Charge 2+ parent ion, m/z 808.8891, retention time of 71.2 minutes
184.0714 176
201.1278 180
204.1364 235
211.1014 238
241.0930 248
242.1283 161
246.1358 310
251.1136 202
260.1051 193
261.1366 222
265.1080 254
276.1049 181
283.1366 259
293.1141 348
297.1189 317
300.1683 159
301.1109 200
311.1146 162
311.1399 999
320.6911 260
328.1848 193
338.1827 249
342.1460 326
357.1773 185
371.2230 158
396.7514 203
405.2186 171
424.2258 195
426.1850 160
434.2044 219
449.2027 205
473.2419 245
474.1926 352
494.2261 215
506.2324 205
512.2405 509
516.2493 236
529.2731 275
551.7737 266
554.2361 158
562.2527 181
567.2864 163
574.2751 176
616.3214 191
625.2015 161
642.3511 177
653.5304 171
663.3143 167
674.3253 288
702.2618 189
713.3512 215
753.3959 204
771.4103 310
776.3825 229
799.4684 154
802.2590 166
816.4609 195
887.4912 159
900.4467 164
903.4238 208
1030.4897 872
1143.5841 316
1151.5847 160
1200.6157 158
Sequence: FYYLMQELPQER (0.99)
PTMs: none; Molecular formula: C75H109N17O21S; Precursor error: -4.2 ppm; Matched intensity: 24%; Bond coverage: 6 of 11; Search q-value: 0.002; Protein: Long-chain specific acyl-CoA dehydrogenase, mitochondrial (Acadl, P15650); Protein positions: 281-292; Organism: Rattus norvegicus; Observed mass: 1615.764 Da
Peak labels:
311.1399  b2
1030.4897  y8
512.2405  y4-NH3
1143.5841  y9
771.4103  y6
529.2731  y4
753.3959  y6-H2O
642.3511  y5

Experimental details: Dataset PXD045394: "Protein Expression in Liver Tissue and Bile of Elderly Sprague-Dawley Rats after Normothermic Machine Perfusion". The material is from Rattus norvegicus. Recorded for this sample: strain: Sprague-Dawley; material: liver tissue. Digestion of the proteins employed trypsin. Recorded on impact II.